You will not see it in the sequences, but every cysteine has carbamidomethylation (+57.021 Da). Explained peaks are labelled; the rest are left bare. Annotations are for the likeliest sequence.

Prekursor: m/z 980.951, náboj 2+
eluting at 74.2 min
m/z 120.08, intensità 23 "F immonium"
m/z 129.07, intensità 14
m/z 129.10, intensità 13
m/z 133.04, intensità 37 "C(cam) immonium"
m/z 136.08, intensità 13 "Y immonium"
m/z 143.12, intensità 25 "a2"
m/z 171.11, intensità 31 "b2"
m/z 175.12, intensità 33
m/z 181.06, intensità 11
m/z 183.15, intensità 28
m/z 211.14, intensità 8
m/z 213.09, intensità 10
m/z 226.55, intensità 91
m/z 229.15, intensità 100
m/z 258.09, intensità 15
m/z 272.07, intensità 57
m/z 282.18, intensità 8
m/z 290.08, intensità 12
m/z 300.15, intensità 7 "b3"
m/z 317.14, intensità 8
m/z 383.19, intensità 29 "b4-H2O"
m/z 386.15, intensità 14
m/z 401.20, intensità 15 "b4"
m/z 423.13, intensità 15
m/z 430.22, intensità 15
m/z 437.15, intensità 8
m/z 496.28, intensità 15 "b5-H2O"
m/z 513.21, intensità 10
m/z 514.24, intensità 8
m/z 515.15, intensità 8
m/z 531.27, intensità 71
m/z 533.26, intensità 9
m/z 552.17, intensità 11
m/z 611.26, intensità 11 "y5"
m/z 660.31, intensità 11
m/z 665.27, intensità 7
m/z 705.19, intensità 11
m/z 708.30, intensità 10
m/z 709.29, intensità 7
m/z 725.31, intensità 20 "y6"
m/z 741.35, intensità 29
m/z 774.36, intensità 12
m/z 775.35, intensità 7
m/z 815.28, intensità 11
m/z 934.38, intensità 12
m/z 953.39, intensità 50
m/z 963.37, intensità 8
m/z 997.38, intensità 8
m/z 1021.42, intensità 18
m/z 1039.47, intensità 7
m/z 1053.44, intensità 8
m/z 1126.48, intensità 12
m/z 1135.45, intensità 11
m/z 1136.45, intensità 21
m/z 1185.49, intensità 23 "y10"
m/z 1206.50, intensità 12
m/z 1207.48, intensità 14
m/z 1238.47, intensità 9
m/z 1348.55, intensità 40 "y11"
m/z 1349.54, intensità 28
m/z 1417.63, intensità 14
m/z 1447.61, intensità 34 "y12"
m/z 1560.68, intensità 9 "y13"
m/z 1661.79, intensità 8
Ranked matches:
#1 GIETIVYSNCVNSFDKD, probability 0.99
Modified residues: only the fixed ones; Elemental formula: C84H129N21O31S; Backbone bonds with an ion: 8 of 16; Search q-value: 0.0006; Cleavage: one end was not made by the enzyme; Order not fixed by the main ion series: G1-I2, S8-V11, S13-D17

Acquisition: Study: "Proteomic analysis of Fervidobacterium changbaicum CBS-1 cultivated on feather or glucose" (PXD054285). Sample origin: Fervidobacterium changbaicum. Conditions of this sample: strain: CBS-1; genome: CP026721. The digest was prepared with trypsin. Spectrometer: Orbitrap Exploris 480.